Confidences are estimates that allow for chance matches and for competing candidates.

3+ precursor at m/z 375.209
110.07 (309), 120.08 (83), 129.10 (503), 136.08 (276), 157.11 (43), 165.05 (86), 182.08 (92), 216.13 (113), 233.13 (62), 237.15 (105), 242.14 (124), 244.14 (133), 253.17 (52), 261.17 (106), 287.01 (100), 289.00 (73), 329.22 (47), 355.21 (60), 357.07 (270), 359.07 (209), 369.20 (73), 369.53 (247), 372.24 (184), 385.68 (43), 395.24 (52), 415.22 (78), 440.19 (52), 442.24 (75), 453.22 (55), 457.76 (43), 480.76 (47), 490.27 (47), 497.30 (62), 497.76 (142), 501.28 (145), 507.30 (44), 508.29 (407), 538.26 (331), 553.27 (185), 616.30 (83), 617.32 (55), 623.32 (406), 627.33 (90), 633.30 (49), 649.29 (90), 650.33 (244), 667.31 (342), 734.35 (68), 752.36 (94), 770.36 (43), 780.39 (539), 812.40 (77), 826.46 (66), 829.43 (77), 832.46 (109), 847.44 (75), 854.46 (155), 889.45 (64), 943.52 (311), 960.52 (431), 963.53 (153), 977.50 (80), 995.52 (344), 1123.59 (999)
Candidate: KSKLEAREY [0.99]
Mods: none
Molecular formula: C49H82N14O16
Calculated monoisotopic mass: 1122.6033 Da
Matched intensity: 25%
Bond coverage: 6 of 8
Protein's organism: Homo sapiens
Observed mass: 1122.605 Da
Order taken from the database: A6-E8
Assigned peaks:
110.07 309 ?
120.08 83 ?
129.10 503 ?
136.08 276 imm. Y
157.11 43 ?
165.05 86 ?
182.08 92 y1
216.13 113 b2
233.13 62 ?
237.15 105 ?
242.14 124 ?
244.14 133 ?
253.17 52 ?
261.17 106 ?
287.01 100 ?
289.00 73 ?
329.22 47 SKL internal
355.21 60 ?
357.07 270 ?
359.07 209 ?
369.20 73 ?
369.53 247 parent-NH3+++
372.24 184 ?
385.68 43 ?
395.24 52 ?
415.22 78 ?
440.19 52 ?
442.24 75 ?
453.22 55 ?
457.76 43 ?
480.76 47 ?
490.27 47 ?
497.30 62 ?
497.76 142 ?
501.28 145 ?
507.30 44 ?
508.29 407 ?
538.26 331 y4
553.27 185 ?
616.30 83 ?
617.32 55 ?
623.32 406 ?
627.33 90 ?
633.30 49 ?
649.29 90 y5-H2O
650.33 244 ?
667.31 342 y5
734.35 68 ?
752.36 94 ?
770.36 43 ?
780.39 539 y6
812.40 77 ?
826.46 66 ?
829.43 77 ?
832.46 109 ?
847.44 75 ?
854.46 155 ?
889.45 64 ?
943.52 311 ?
960.52 431 ?
963.53 153 ?
977.50 80 y8-H2O
995.52 344 y8
1123.59 999 ?
Likely co-fragmented peptide: RSKEDGRLY/3 at m/z 375.20, with 244.14: b2 | 372.24: b3 | 501.28: b4 | 508.29: y4 | 616.30: b5 | 623.32: y5 | 752.36: y6 | 829.43: b7

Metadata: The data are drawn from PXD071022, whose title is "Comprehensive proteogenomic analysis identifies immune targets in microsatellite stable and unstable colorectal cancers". Species of origin: Homo sapiens. Sample details: material: primary tumor tissue (colon); clinical group: colorectal adenocarcinoma; extract: HLA class I peptides (W6/32 immunoprecipitation). The experiment did not involve protease digestion of the sample. The instrument in this experiment was Orbitrap Ascend.